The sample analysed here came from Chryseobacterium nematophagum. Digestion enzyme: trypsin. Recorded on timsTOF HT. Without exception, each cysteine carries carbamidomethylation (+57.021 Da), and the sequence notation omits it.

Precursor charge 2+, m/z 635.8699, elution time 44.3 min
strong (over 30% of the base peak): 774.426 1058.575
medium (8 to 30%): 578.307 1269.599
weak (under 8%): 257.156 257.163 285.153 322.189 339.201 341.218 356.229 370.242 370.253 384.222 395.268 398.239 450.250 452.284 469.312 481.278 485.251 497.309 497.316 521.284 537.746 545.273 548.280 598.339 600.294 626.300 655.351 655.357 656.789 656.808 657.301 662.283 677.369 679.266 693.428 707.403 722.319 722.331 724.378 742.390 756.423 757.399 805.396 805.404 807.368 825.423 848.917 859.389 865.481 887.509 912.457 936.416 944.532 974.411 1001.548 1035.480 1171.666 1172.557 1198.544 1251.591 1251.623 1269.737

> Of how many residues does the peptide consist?
Number of residues: 14.

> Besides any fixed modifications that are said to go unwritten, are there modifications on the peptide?
None.

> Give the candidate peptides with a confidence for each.
1. VIGGGLPVGAFAGR 99%

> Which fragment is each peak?
IGGG internal 285.153, a5 356.229, b5 384.222, y4 450.250, a6 469.312, b6 497.309, y5 521.284, y6 578.307, y7 677.369, b8 693.428, y8-NH3 757.399, y8 774.426, y9 887.509, y10 944.532, y11 1001.548, y12 1058.575, y13 1171.666
Probable second peptide in the scan: LAHYIGSTSALLNYVEKEDCQK/4 at m/z 635.57, with b3 322.189, b4 485.251, b5 598.339, b6 655.357, b7 742.390, y6 807.368, y7 936.416, y8 1035.480, y9 1198.544